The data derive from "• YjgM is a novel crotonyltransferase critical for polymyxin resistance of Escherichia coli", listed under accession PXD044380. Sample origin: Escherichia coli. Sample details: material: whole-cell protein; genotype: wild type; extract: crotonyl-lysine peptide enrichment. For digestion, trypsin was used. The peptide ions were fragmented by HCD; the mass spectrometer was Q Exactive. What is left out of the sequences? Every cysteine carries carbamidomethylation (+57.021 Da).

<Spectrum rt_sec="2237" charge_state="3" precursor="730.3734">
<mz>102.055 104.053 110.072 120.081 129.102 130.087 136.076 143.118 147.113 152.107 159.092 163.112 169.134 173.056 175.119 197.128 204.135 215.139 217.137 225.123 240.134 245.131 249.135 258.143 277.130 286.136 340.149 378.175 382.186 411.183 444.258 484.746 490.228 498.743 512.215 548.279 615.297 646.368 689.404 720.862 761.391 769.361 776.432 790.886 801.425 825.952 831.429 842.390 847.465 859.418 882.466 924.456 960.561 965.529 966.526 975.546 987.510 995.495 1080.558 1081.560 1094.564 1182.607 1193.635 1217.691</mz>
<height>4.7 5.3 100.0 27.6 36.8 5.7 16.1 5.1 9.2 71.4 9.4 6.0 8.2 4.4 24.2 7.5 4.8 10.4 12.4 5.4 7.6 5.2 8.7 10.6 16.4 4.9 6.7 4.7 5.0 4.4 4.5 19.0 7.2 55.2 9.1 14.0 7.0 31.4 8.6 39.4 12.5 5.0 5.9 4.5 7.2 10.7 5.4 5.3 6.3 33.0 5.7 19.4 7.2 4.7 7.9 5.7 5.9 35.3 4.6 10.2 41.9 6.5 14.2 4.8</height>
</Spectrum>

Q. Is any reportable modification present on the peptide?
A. Yes, it is modified: crotonylation on K17.

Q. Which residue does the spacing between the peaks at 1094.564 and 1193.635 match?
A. The residue mass of valine (V) is 99.068, which matches the gap of 99.071.

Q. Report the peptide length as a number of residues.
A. 18 residues in total.

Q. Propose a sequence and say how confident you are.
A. KEDELPFHVVAYDFGAK[Crotonyl]R
Confidence in the match: firm, 99%

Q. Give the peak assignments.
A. 102.06 [immonium E]; 110.07 [immonium H]; 120.08 [immonium F]; 136.08 [immonium Y]; 175.12 [y1]; 240.13 [b2-H2O]; 245.13 [internal-PF]; 258.14 [b2]; 382.19 [internal-PFH]; 490.23 [b8-NH3(2+)]; 498.74 [b8(2+)]; 548.28 [b9(2+)]; 615.30 [b5]; 646.37 [y5]; 761.39 [y6]; 831.43 [a7]; 842.39 [b7-NH3]; 859.42 [b7]; 924.46 [y7]; 995.50 [y8]; 1094.56 [y9]; 1193.64 [y10]